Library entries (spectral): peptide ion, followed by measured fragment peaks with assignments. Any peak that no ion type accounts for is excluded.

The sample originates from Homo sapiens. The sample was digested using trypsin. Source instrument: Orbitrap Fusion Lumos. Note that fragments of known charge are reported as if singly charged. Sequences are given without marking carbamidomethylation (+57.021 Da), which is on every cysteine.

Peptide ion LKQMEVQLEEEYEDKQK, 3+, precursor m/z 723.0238
129.1022		62 (y1-H2O)
136.0757		13 (imm Y)
242.1861		8 (b2)
518.2905		7 (y4)
685.3290		10 (y16 3+)
729.3928		7 (b6)
769.3724		14 (y12 2+)
810.3906		16 (y6)
833.8845		7 (y13 2+)
899.4124		20 (y14 2+)
939.4327		12 (y7)
954.4391		15 (y15-H2O 2+)
1068.4888		21 (y8)
1099.5763		10 (b9)
1197.5238		21 (y9)
1310.6086		19 (y10)
1908.8563		54 (y15-NH3)
1925.8770		100 (y15)
Estimated confidence: 99%

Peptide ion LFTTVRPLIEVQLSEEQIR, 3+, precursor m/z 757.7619
120.0808		9 (imm F)
175.1190		5 (y1)
201.1232		4 (int(TV))
228.1343		5 (int(VQ))
233.1647		21 (a2)
261.1595		11 (b2)
357.1775		2 (int(EVQ))
362.2080		2 (b3)
416.2613		2 (y3)
545.3044		8 (y4)
674.3445		12 (y5)
718.4253		6 (b6)
743.3719		3 (y6-H2O)
761.3782		65 (y6)
874.4620		48 (y7)
928.5630		5 (b8)
984.5096		7 (y8-H2O)
985.4948		6 (y8-NH3)
1041.6451		13 (b9)
1101.5938		6 (y9)
1152.6761		12 (b10-H2O)
1170.6879		52 (b10)
1230.6340		3 (y10)
1251.7469		3 (b11-H2O)
1269.7573		22 (b11)
1397.8138		15 (b12)
1709.9556		3 (y14)
1809.0186		8 (y15)
1910.0688		16 (y16)
1993.0978		13 (y17-H2O)
2011.1174		100 (y17)
2158.1865		12 (y18)
Estimated confidence: 99%